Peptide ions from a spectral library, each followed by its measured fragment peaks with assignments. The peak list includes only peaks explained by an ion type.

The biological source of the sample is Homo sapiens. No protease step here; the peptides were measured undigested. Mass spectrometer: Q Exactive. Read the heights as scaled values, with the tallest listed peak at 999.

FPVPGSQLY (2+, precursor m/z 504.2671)
(136.076 999) <Imm-Y>
(182.081 964) <y1>
(245.129 202) <b2>
(295.166 117) <y2>
(344.198 111) <b3>
(370.173 364) <PGSQ internal>
(483.257 279) <PGSQL internal>
(567.295 194) <b6-H2O>
(585.309 168) <b6>
(685.372 119) <a7>
(695.352 269) <b7-H2O>
(713.360 772) <b7>
(798.446 181) <a8>
(826.446 288) <b8>
Conf.: 99%

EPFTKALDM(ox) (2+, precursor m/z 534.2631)
(166.053 938) <y1>
(199.108 129) <a2>
(209.092 761) <b2-H2O>
(217.082 242) <y2-CH4SO>
(221.128 344) <FT-CO internal>
(231.113 82) <FT-H2O internal>
(249.124 151) <FT internal>
(263.070 197) <y2-H2O>
(281.080 770) <y2>
(313.225 90) <KAL internal>
(394.166 70) <y3>
(414.269 120) <TKAL internal>
(428.251 152) <KALD internal>
(448.254 147) <FTKA internal>
(457.207 260) <b4-H2O>
(465.200 195) <y4>
(529.298 428) <y5-CH4SO>
(575.288 107) <y5-H2O>
(585.303 82) <b5-H2O>
(593.296 769) <y5>
(630.346 207) <y6-CH4SO>
(656.340 537) <b6-H2O>
(694.344 999) <y6>
(769.427 339) <b7-H2O>
(823.401 189) <y7-H2O>
(841.413 854) <y7>
(884.451 630) <b8-H2O>
(920.454 188) <y8-H2O>
(938.464 278) <y8>
Conf.: 99%

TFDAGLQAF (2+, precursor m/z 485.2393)
(129.066 34) <AG internal>
(166.086 999) <y1>
(187.071 67) <DA internal>
(200.104 33) <QA internal>
(221.128 397) <a2>
(237.123 286) <y2>
(242.149 91) <LQ internal>
(244.093 119) <DAG internal>
(249.123 85) <b2>
(263.102 31) <FD internal>
(346.140 72) <b3-H2O>
(347.172 75) <y3-H2O>
(357.177 91) <DAGL internal>
(364.149 191) <b3>
(370.207 54) <AGLQ internal>
(435.187 40) <b4>
(474.198 240) <b5-H2O>
(492.208 301) <b5>
(577.297 81) <a6>
(587.283 230) <b6-H2O>
(605.292 198) <b6>
(715.341 64) <b7-H2O>
(733.352 33) <b7>
Conf.: 99%

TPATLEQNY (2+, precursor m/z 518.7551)
(136.076 999) <Imm-Y>
(171.112 95) <a2>
(182.081 660) <y1>
(199.108 133) <b2>
(252.134 316) <b3-H2O>
(270.145 301) <b3>
(279.098 242) <y2-NH3>
(296.124 144) <y2>
(353.182 410) <b4-H2O>
(371.193 526) <b4>
(383.229 82) <PATL internal>
(456.282 217) <a5>
(466.266 620) <b5-H2O>
(484.276 540) <b5>
(585.326 104) <a6>
(595.309 385) <b6-H2O>
(613.320 729) <b6>
(723.367 169) <b7-H2O>
(741.379 327) <b7>
(821.367 73) <y7-NH3>
(838.394 237) <y7>
(855.419 89) <b8>
Conf.: 99%